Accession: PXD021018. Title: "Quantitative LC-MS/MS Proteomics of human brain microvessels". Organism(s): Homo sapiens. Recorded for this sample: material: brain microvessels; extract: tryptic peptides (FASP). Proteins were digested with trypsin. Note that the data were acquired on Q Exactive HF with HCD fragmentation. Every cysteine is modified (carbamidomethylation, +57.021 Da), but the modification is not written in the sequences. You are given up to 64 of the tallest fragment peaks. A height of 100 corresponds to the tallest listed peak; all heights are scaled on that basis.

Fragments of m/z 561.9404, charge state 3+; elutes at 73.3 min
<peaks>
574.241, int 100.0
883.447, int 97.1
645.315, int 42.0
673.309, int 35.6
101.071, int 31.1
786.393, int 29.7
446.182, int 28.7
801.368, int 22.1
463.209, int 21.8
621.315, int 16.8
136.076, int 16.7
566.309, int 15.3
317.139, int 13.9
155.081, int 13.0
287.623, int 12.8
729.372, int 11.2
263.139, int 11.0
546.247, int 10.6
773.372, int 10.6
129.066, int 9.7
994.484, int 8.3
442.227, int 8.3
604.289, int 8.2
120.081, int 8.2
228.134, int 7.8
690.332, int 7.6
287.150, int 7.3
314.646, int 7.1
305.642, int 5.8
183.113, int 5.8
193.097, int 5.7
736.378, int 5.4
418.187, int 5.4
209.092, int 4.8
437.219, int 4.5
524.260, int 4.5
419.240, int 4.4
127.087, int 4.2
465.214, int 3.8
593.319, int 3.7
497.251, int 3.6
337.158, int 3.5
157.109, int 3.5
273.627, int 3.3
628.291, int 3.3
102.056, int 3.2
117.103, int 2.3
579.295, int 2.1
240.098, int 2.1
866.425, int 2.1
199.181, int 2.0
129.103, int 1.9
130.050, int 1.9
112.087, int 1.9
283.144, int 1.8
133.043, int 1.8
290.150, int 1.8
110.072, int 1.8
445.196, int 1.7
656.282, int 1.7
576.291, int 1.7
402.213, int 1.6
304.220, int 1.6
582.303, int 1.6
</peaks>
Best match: RCEQVQPGYFRPF, 99%
Monoisotopic mass: 1682.7987 Da
Precursor error: +0.4 ppm
Bond coverage: 10 of 12
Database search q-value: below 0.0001
Protein's organism: Homo sapiens
Peptide ends: one end was not made by the enzyme
Order taken from the database: R1-C2, P12-F13
Assigned peaks: imm. Q at 101.071, imm. E at 102.056, imm. R-NH3 at 112.087, imm. F at 120.081, internal PG-CO at 127.087, imm. C(cam) at 133.043, imm. Y at 136.076, internal PG at 155.081, internal QV at 228.134, y2 at 263.139, b4++ at 287.623, b2 at 317.139, b5++ at 337.158, y3-NH3 at 402.213, a3 at 418.187, y3 at 419.240, y7++ at 442.227, b3 at 446.182, internal PGYF at 465.214, internal GYFR at 524.260, a4 at 546.247, y4 at 566.309, b4 at 574.241, internal PGYFR at 621.315, a5 at 645.315, b5-NH3 at 656.282, b5 at 673.309, y5 at 729.372, a6 at 773.372, y6 at 786.393, b6 at 801.368, y7-NH3 at 866.425, y7 at 883.447, y8-NH3 at 994.484